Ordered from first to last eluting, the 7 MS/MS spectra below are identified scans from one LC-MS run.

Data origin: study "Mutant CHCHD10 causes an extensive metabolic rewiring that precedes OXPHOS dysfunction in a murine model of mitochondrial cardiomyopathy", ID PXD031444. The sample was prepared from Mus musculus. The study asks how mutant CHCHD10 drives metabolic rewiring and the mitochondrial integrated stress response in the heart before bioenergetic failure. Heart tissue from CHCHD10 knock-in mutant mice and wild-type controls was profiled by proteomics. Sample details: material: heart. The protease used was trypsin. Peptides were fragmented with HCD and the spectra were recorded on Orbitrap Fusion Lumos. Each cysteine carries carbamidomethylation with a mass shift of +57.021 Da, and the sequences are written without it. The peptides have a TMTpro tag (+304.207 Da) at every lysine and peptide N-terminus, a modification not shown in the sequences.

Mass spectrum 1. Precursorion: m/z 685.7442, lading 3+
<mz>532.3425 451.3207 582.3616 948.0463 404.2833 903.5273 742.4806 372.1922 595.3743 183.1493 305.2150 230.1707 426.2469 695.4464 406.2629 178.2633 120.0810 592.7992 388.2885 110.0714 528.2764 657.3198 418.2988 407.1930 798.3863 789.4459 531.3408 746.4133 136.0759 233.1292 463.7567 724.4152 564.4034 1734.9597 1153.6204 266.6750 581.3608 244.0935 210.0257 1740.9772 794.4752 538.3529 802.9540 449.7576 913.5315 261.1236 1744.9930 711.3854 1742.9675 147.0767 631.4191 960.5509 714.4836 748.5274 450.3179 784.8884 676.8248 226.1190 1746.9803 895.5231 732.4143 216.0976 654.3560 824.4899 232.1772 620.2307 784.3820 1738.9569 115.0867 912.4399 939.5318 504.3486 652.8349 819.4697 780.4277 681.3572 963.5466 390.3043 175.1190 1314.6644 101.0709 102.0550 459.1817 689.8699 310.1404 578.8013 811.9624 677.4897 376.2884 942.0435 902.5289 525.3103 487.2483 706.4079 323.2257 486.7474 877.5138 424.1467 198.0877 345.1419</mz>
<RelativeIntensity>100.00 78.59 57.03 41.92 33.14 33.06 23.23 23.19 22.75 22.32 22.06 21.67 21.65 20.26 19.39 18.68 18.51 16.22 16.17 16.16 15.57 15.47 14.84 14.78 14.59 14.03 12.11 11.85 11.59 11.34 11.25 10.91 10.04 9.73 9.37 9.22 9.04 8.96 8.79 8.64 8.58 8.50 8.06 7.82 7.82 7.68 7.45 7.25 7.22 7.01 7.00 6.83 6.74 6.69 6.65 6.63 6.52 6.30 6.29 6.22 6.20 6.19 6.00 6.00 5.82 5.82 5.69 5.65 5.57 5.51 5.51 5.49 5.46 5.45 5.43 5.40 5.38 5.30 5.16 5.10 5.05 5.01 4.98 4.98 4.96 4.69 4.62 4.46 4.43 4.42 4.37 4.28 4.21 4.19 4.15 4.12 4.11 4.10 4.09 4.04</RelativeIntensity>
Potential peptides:
1) ICTTLREEALIK - 90%
Modifications: only the fixed ones
Precursor error: +2.6 ppm
Explained intensity: 16%
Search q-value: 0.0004
Protein: Pentatricopeptide repeat-containing protein 2, mitochondrial (Ptcd2, Q8R3K3)
Measured neutral mass: 2054.211 Da
Assignments:
* 102.06 = imm. E
* 305.22 = tag ion
* 390.30 = a1
* 418.30 = b1
* 451.32 = y1
* 525.31 = b6^2+
* 564.40 = y2
* 654.36 = b8^2+
* 677.49 = y3
* 681.36 = b9-NH3^2+
* 689.87 = b9^2+
* 746.41 = b10^2+
* 748.53 = y4
* 780.43 = b4
* 802.95 = b11^2+
* 819.47 = y11^2+

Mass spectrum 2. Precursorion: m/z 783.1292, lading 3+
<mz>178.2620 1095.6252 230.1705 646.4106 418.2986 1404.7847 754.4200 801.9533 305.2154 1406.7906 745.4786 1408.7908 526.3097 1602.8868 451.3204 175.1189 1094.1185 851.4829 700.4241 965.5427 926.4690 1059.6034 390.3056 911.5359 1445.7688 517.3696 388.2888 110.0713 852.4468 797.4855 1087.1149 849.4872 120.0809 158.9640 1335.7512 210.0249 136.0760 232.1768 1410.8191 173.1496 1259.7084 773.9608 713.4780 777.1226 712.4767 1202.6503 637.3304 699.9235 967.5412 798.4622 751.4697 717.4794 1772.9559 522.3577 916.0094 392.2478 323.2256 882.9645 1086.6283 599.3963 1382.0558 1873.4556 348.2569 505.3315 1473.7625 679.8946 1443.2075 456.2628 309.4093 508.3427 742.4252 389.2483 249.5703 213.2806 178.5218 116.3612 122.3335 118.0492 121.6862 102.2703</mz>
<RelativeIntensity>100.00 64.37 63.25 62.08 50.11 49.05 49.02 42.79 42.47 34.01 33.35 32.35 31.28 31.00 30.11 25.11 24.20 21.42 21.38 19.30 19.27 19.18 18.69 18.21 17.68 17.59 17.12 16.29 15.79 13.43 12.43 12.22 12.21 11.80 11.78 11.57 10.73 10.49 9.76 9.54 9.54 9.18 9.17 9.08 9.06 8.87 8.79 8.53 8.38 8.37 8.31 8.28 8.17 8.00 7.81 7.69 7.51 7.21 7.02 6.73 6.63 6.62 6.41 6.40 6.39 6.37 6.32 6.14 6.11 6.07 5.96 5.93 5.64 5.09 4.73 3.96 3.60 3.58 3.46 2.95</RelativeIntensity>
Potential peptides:
1) IVEVPFKGDVEHTIR - 99%
Modifications: only the fixed ones
Precursor error: +4.3 ppm
Explained intensity: 41%
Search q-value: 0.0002
Protein: GMP reductase 2 (Gmpr2, Q99L27)
Measured neutral mass: 2346.366 Da
Assignments:
* 110.07 = imm. H
* 120.08 = imm. F
* 175.12 = y1
* 305.22 = tag ion
* 389.25 = y3
* 390.31 = a1
* 418.30 = b1
* 517.37 = b2
* 526.31 = y4
* 646.41 = b3
* 679.89 = y9^2+
* 717.48 = a4
* 745.48 = b4
* 754.42 = y6
* 777.12 = p-H2O^3+
* 797.49 = b9^2+
* 801.95 = y11^2+
* 851.48 = y12^2+
* 911.54 = b11^2+
* 916.01 = y13^2+
* 926.47 = y8
* 965.54 = y14^2+
* 1087.11 = b14^2+
* 1602.89 = y11

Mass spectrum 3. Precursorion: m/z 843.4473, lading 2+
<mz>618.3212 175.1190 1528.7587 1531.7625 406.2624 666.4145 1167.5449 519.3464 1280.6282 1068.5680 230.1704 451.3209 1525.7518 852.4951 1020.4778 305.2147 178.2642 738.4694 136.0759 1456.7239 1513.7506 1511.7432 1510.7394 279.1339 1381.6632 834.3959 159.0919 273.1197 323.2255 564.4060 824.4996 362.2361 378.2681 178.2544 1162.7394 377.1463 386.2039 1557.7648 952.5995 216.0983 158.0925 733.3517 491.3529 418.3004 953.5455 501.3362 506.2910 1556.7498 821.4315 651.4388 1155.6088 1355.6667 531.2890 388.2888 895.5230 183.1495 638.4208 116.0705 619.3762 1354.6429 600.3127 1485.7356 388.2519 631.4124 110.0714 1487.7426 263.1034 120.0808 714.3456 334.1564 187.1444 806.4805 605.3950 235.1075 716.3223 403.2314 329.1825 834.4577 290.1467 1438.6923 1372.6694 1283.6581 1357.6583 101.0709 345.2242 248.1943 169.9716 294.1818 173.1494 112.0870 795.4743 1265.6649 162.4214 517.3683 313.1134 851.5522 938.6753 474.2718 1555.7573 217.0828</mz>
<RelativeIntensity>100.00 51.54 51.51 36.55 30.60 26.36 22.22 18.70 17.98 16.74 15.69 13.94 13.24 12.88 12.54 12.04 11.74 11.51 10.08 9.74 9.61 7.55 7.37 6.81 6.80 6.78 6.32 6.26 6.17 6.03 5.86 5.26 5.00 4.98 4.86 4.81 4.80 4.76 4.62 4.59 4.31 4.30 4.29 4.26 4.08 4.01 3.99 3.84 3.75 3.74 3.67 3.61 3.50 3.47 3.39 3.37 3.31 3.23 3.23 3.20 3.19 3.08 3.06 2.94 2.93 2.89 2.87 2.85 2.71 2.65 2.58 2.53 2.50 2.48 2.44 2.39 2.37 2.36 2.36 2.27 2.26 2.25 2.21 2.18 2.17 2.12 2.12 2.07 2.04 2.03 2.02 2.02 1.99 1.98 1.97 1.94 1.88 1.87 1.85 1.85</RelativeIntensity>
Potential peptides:
1) TIFWTDSQLDR - 99%
Modifications: only the fixed ones
Precursor error: +3.3 ppm
Explained intensity: 53%
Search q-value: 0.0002
Protein: Nidogen-1 (Nid1, P10493)
Measured neutral mass: 1684.880 Da
Assignments:
* 101.07 = imm. Q
* 112.09 = imm. R-NH3
* 120.08 = imm. F
* 158.09 = y1-NH3
* 159.09 = imm. W
* 175.12 = y1
* 216.10 = internal SQ
* 217.08 = internal TD
* 273.12 = y2-NH3
* 290.15 = y2
* 305.21 = tag ion
* 329.18 = internal SQL
* 334.16 = internal FW
* 378.27 = a1
* 386.20 = y3-NH3
* 403.23 = y3
* 406.26 = b1
* 491.35 = a2
* 501.34 = b2-H2O
* 519.35 = b2
* 531.29 = y4
* 600.31 = y5-H2O
* 618.32 = y5
* 638.42 = a3
* 666.41 = b3
* 716.32 = y6-NH3
* 733.35 = y6
* 824.50 = a4
* 834.40 = y7
* 852.50 = b4
* 953.55 = b5
* 1020.48 = y8
* 1068.57 = b6
* 1155.61 = b7
* 1167.54 = y9
* 1280.63 = y10
* 1283.66 = b8

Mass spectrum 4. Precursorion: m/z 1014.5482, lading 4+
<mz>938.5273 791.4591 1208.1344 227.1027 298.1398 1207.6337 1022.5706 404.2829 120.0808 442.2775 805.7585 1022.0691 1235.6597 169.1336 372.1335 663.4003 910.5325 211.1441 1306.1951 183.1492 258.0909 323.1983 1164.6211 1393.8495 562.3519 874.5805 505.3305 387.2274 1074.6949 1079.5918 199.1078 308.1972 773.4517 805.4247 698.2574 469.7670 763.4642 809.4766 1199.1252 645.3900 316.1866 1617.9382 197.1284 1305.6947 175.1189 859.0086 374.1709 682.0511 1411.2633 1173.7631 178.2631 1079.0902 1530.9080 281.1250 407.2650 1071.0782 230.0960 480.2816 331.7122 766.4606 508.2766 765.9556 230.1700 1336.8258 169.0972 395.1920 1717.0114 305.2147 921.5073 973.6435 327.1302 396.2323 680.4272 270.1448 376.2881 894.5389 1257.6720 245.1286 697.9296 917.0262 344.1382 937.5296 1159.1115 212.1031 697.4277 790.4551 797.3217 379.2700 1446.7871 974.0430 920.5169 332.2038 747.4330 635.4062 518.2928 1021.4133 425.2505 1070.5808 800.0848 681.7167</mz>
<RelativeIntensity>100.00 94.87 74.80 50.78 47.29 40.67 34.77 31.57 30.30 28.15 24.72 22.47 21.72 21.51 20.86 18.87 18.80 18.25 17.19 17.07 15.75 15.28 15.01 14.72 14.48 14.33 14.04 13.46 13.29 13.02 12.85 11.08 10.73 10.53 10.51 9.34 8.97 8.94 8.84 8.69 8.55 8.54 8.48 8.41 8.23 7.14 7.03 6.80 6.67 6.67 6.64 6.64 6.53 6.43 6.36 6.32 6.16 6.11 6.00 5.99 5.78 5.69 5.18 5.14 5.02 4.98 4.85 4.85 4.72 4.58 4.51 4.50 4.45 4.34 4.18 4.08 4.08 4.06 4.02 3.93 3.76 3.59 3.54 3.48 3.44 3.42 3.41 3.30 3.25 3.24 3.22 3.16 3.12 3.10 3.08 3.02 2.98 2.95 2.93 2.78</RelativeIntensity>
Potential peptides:
1) VTGTQFPEAPLPVPCNPNDVSHGYVTVKPGIR - 99%
Modifications: only the fixed ones
Precursor error: +1.0 ppm
Explained intensity: 88%
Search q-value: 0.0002
Protein: Bifunctional epoxide hydrolase 2 (Ephx2, P34914)
Measured neutral mass: 4054.164 Da
Assignments:
* 120.08 = imm. F
* 169.10 = internal AP
* 169.13 = internal PV-CO
* 175.12 = y1
* 183.15 = internal PL-CO
* 197.13 = internal PV
* 199.11 = internal PE-CO
* 211.14 = internal PL
* 212.10 = internal NP
* 227.10 = internal PE
* 230.10 = internal PC-CO
* 245.13 = internal FP
* 258.09 = internal PC
* 298.14 = internal PEA
* 305.21 = tag ion
* 308.20 = internal PLP
* 327.13 = internal PND
* 372.13 = internal PCN
* 374.17 = internal FPE
* 376.29 = a1
* 395.19 = internal PEAP
* 404.28 = b1
* 407.27 = internal PLPV
* 425.25 = y4-NH3
* 442.28 = y4
* 505.33 = b2
* 508.28 = internal PEAPL
* 562.35 = b3
* 635.41 = a4
* 645.39 = b4-H2O
* 663.40 = b4
* 681.72 = y16^3+
* 697.43 = y10^2+
* 697.93 = y10^2+ 13C
* 698.26 = internal PCNPND
* 763.46 = a5
* 765.96 = y11^2+
* 766.46 = y11^2+ 13C
* 773.45 = b5-H2O
* 791.46 = b5
* 805.42 = y19^3+
* 805.76 = y19^3+ 13C
* 809.48 = y12^2+
* 859.01 = y13^2+
* 874.58 = y5
* 910.53 = a6
* 920.52 = b6-H2O
* 921.51 = b6-NH3
* 938.53 = b6
* 973.64 = y6
* 1022.07 = y16^2+
* 1022.57 = y16^2+ 13C
* 1070.58 = y17-NH3^2+
* 1071.08 = y17-NH3^2+ 13C
* 1074.69 = y7
* 1079.09 = y17^2+
* 1079.59 = y17^2+ 13C
* 1159.11 = y18^2+
* 1164.62 = b8
* 1173.76 = y8
* 1199.13 = y19-NH3^2+
* 1207.63 = y19^2+
* 1208.13 = y19^2+ 13C
* 1235.66 = b9
* 1305.69 = y21^2+
* 1306.20 = y21^2+ 13C
* 1336.83 = y9
* 1393.85 = y10
* 1530.91 = y11
* 1617.94 = y12
* 1717.01 = y13

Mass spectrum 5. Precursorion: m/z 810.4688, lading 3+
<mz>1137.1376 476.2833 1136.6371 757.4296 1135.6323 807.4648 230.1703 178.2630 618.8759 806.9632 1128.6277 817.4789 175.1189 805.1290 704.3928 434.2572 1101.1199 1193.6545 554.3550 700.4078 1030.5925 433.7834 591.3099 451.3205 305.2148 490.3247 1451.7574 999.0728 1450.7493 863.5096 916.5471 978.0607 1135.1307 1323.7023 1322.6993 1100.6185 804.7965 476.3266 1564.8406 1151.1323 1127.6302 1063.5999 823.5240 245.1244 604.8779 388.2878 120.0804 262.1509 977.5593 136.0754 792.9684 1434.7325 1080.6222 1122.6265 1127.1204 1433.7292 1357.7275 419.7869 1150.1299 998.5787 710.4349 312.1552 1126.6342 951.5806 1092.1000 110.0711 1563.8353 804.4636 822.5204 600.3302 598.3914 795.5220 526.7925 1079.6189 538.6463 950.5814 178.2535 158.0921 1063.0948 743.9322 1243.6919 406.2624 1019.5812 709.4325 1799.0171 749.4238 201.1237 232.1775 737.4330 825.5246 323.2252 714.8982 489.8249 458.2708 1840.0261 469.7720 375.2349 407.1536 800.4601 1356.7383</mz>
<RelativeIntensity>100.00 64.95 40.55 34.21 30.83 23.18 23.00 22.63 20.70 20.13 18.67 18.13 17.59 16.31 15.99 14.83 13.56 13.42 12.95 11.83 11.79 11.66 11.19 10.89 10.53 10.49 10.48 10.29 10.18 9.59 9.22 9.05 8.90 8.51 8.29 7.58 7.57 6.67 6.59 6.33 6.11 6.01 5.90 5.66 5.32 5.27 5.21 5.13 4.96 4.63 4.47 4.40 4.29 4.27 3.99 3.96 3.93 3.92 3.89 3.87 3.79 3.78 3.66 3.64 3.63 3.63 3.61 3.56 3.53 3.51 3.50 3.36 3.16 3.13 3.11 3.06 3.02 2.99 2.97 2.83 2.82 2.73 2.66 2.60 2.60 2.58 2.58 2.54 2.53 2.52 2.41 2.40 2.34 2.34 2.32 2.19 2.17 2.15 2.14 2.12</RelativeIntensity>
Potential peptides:
1) EKIQEYNVLLDTLSR - 99%
Modifications: only the fixed ones
Precursor error: +0.9 ppm
Explained intensity: 51%
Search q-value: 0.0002
Protein: Alpha-2-macroglobulin receptor-associated protein (Lrpap1, P55302)
Measured neutral mass: 2428.385 Da
Assignments:
* 136.08 = imm. Y
* 158.09 = y1-NH3
* 175.12 = y1
* 201.12 = internal LS
* 245.12 = y2-NH3
* 262.15 = y2
* 305.21 = tag ion
* 375.23 = y3
* 406.26 = a1
* 407.15 = internal EYN
* 433.78 = b2^2+
* 434.26 = b1
* 458.27 = y4-H2O
* 476.28 = y4
* 490.32 = b3^2+
* 554.36 = b4^2+
* 591.31 = y5
* 618.88 = b5^2+
* 700.41 = b6^2+
* 704.39 = y6
* 757.43 = b7^2+
* 804.46 = p-H2O^3+
* 804.80 = p-NH3^3+
* 805.13 = p-NH3^3+ 13C
* 806.96 = b8^2+
* 807.46 = b8^2+ 13C
* 817.48 = y7
* 863.51 = b9^2+
* 916.55 = y8
* 977.56 = b11^2+
* 978.06 = b11^2+ 13C
* 998.58 = y14^2+
* 1019.58 = b12-NH3^2+
* 1030.59 = y9
* 1193.65 = y10
* 1322.70 = y11
* 1323.70 = y11 13C
* 1433.73 = y12-NH3
* 1434.73 = y12-NH3 13C
* 1450.75 = y12
* 1451.76 = y12 13C
* 1563.84 = y13
* 1564.84 = y13 13C

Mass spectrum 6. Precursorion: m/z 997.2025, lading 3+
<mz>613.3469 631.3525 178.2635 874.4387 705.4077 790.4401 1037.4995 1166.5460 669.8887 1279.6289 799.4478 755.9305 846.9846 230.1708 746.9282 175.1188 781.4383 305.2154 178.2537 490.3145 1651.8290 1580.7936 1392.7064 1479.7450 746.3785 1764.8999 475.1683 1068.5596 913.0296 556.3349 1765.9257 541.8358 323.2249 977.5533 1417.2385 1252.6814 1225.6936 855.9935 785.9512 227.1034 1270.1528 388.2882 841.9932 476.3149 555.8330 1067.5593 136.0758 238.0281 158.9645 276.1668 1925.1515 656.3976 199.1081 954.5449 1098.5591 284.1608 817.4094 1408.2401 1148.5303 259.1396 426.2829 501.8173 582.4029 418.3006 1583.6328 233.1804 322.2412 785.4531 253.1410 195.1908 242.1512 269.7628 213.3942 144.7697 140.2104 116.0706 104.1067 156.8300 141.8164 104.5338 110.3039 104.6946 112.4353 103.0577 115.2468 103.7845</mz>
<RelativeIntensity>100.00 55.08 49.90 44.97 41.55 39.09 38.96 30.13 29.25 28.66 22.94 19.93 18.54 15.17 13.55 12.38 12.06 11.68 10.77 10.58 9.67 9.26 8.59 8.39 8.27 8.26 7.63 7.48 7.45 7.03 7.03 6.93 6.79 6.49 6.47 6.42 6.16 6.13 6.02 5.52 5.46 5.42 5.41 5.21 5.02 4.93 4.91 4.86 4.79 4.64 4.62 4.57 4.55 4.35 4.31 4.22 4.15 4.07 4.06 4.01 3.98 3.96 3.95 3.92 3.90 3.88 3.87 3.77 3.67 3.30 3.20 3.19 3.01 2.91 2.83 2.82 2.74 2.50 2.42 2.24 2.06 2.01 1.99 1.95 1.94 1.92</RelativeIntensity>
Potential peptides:
1) KNQMDIATSLLEYGADANAVTR - 99%
Modifications: only the fixed ones
Precursor error: +0.7 ppm
Explained intensity: 67%
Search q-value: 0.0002
Protein: Ankyrin-3 (Ank3, G5E8K5)
Measured neutral mass: 2988.586 Da
Assignments:
* 136.08 = imm. Y
* 175.12 = y1
* 259.14 = y2-NH3
* 276.17 = y2
* 305.22 = tag ion
* 426.28 = b2^2+
* 490.31 = b3^2+
* 555.83 = b4^2+
* 613.35 = b5^2+
* 631.35 = y6
* 669.89 = b6^2+
* 705.41 = b7^2+
* 746.38 = y7
* 746.93 = b8-H2O^2+
* 755.93 = b8^2+
* 790.44 = b9-H2O^2+
* 799.45 = b9^2+
* 817.41 = y8
* 846.98 = b10-H2O^2+
* 855.99 = b10^2+
* 874.44 = y9
* 1037.50 = y10
* 1148.53 = y11-H2O
* 1166.55 = y11
* 1225.69 = b5
* 1279.63 = y12
* 1392.71 = y13
* 1408.24 = b21^2+
* 1479.75 = y14
* 1580.79 = y15
* 1651.83 = y16
* 1764.90 = y17

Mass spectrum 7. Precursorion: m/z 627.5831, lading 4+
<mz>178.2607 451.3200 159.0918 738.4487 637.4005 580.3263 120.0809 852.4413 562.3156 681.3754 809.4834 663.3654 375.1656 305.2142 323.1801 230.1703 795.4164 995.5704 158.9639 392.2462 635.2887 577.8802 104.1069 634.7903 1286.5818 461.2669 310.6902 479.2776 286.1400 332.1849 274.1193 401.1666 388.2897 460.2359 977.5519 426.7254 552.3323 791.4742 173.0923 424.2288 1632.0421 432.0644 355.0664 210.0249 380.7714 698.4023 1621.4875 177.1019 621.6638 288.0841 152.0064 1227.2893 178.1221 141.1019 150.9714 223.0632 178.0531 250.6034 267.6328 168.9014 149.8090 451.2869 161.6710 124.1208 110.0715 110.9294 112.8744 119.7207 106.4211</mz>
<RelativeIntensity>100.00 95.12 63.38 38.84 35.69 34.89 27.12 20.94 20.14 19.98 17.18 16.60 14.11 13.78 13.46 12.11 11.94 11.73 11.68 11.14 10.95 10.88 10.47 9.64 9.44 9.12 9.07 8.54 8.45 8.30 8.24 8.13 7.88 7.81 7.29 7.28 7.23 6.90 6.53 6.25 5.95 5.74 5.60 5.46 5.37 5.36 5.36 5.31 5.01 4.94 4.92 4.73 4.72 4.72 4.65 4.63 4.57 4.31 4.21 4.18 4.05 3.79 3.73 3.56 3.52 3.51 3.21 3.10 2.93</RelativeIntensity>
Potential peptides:
1) SSTTNGFDDGIIWATWK - 99%
Modifications: only the fixed ones
Precursor error: +1.7 ppm
Explained intensity: 59%
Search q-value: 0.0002
Protein: Fibrinogen gamma chain (Fgg, Q8VCM7)
Measured neutral mass: 2506.303 Da
Assignments:
* 120.08 = imm. F
* 159.09 = imm. W
* 173.09 = internal AT
* 286.14 = internal DGI
* 288.08 = internal DDG
* 305.21 = tag ion
* 310.69 = y2-NH3^2+
* 392.25 = b1
* 401.17 = internal DDGI
* 451.29 = a2
* 451.32 = y1
* 461.27 = b2-H2O
* 479.28 = b2
* 552.33 = a3
* 562.32 = b3-H2O
* 580.33 = b3
* 637.40 = y2
* 663.37 = b4-H2O
* 681.38 = b4
* 738.45 = y3
* 791.47 = y4-H2O
* 795.42 = b5
* 809.48 = y4
* 852.44 = b6
* 977.55 = y5-H2O
* 995.57 = y5
* 1286.58 = b10